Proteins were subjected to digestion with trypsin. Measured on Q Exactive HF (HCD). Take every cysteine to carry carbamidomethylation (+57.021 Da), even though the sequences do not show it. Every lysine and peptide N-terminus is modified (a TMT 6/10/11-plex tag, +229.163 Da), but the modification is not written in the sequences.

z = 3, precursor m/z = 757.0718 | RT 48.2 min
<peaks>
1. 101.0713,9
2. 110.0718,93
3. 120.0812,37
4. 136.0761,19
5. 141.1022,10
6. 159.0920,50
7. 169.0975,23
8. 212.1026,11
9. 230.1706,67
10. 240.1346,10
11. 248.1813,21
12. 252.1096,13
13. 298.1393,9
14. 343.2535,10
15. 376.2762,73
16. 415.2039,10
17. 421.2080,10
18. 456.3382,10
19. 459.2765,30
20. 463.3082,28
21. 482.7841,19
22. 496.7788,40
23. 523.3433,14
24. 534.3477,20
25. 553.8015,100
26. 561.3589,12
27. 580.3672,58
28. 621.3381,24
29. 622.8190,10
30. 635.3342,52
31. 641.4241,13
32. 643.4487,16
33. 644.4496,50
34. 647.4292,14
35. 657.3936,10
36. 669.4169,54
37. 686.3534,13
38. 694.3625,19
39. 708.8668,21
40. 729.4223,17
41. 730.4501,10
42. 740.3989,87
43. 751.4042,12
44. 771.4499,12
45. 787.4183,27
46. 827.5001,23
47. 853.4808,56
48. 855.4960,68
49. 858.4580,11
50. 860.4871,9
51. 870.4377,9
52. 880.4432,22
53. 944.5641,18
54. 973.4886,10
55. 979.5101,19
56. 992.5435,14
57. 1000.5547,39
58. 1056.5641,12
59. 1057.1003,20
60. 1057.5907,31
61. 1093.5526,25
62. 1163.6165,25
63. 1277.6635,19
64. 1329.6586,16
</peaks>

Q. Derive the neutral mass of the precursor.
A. Take the m/z, subtract 1.00728, multiply what remains by 3, and you get 2268.194 Da.

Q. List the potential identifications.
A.
- TQPLWHNYFLCGFK (confidence 0.99)

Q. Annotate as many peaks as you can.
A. 553.8015 b_7++, 110.0718 immonium H, 740.3989 y_4, 376.2762 y_1, 855.4960 b_5, 230.1706 tag ion, 580.3672 y_3, 853.4808 y_5, 669.4169 b_4, 635.3342 b_8++, 159.0920 immonium W, 496.7788 b_6++, 1000.5547 y_6, 120.0812 immonium F, 459.2765 b_2, 1163.6165 y_7, 827.5001 a_5, 708.8668 b_9++, 1277.6635 y_8, 136.0761 immonium Y, 992.5435 b_6, 523.3433 y_2, 252.1096 int(HN), 641.4241 a_4, 751.4042 prec-NH3+++, 101.0713 immonium Q

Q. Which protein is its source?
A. N-acetylgalactosamine kinase (Galk2, Q5XIG6), residues 103 to 116.

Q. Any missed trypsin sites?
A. Zero missed sites.

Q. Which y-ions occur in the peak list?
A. y1, y2, y3, y4, y5, y6, y7 and y8.

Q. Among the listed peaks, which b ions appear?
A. b2, b4, b5, b6, b7, b8 and b9.